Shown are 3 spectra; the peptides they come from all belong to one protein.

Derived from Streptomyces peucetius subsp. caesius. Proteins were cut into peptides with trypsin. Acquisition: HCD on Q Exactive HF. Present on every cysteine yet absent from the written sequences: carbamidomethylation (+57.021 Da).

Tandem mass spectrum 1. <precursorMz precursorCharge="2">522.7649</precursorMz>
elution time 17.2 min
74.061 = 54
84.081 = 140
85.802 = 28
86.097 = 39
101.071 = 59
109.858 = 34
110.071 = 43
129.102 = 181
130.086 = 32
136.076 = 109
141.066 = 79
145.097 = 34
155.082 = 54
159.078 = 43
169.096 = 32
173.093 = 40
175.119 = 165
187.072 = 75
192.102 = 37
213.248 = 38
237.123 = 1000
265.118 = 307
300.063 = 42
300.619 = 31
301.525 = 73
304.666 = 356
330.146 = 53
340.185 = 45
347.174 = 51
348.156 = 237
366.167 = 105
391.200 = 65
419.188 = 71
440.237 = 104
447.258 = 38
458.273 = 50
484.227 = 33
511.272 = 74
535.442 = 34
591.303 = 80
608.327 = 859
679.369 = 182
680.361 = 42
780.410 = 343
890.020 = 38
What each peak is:
| m/z | ion |
|---|---|
| 237.123 | a2 |
| 608.327 | y6 |
| 304.666 | y6^2+ |
| 780.410 | y8 |
| 265.118 | b2 |
| 348.156 | b3-H2O |
| 679.369 | y7 |
| 175.119 | y1 |
| 136.076 | imm. Y |
| 366.167 | b3 |
| 440.237 | y4 |
| 591.303 | y6-NH3 |
| 511.272 | y5 |
| 419.188 | b4-H2O |
| 155.082 | internal TA-H2O |
| 74.061 | a1 |
| 340.185 | y7^2+ |
| 110.071 | imm. H |
| 173.093 | internal TA |
| 145.097 | internal TA-CO |
| 169.096 | internal AP |
Proposed peptide: TYTAPAGAHR
Reliability: 0.99

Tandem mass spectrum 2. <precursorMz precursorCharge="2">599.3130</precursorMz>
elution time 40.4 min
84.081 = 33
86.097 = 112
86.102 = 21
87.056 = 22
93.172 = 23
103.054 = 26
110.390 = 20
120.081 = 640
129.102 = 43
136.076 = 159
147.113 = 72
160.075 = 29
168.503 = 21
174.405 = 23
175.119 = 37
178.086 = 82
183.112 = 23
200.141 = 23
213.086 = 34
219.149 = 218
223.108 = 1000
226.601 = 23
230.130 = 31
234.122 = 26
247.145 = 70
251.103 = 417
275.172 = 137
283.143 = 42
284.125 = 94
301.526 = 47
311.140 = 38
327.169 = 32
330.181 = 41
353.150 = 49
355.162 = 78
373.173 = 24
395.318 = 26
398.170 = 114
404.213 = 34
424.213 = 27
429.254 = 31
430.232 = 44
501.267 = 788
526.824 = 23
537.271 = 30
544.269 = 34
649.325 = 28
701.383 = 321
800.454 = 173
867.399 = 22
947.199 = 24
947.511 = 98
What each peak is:
| m/z | ion |
|---|---|
| 223.108 | a2 |
| 501.267 | y5 |
| 120.081 | imm. F |
| 251.103 | b2 |
| 701.383 | y7 |
| 219.149 | internal FV-CO |
| 800.454 | y8 |
| 136.076 | imm. Y |
| 275.172 | y3 |
| 398.170 | b3 |
| 284.125 | internal PEG |
| 355.162 | internal PEGA |
| 147.113 | y1 |
| 247.145 | internal FV |
| 129.102 | y1-H2O |
| 283.143 | internal YF-CO |
| 311.140 | internal YF |
| 404.213 | y4 |
| 84.081 | imm. K-NH3 |
| 200.141 | y2-H2O |
Proposed peptide: SYFVTVPEGAK
Reliability: 0.99

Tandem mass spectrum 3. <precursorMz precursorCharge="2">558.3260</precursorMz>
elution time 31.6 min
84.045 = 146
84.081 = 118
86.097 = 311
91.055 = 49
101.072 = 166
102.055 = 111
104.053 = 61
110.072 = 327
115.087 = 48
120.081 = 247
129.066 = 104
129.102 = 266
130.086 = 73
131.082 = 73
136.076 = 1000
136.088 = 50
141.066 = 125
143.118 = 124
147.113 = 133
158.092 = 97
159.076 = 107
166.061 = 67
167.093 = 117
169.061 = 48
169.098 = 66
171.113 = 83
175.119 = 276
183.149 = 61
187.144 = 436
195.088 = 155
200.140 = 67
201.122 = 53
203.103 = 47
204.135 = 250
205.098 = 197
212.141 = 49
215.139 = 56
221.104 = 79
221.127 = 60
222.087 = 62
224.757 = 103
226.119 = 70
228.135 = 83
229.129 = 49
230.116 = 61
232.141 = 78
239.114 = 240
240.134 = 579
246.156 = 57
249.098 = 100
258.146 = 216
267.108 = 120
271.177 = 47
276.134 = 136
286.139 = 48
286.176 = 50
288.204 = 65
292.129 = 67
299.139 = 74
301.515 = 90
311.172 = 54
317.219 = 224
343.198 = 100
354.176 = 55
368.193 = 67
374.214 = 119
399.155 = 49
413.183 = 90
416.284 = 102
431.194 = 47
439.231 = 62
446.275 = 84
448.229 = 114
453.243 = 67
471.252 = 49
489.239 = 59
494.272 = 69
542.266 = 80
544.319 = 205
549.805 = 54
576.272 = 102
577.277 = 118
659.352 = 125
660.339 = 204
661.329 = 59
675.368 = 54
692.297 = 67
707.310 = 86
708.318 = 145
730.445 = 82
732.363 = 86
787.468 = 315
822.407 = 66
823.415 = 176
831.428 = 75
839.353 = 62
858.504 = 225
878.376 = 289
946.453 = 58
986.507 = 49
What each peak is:
| m/z | ion |
|---|---|
| 240.134 | b3-H2O |
| 787.468 | y9 |
| 86.097 | imm. L/I |
| 129.102 | y1-H2O |
| 204.135 | y2 |
| 858.504 | y10 |
| 317.219 | y3 |
| 258.146 | b3 |
| 147.113 | y1 |
| 141.066 | b2-H2O |
| 84.081 | imm. K-NH3 |
| 159.076 | b2 |
| 416.284 | y4 |
| 343.198 | internal GSVV |
| 228.135 | internal VAG |
| 730.445 | y8 |
| 131.082 | a2 |
| 130.086 | y1-NH3 |
| 368.193 | b5-H2O |
| 439.231 | b6-H2O |
| 311.172 | b4-H2O |
| 549.805 | precursor-NH3^2+ |
| 286.176 | internal SVV |
Proposed peptide: GTVAGAGSVVIGK
Reliability: 0.99

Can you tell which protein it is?
S8 family serine peptidase (OGH68_12015, A0ABY6I573).

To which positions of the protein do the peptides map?
TYTAPAGAHR (276-285), SYFVTVPEGAK (806-816), GTVAGAGSVVIGK (1094-1106).

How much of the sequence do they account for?
They account for 34 of the protein's 1109 residues (3%).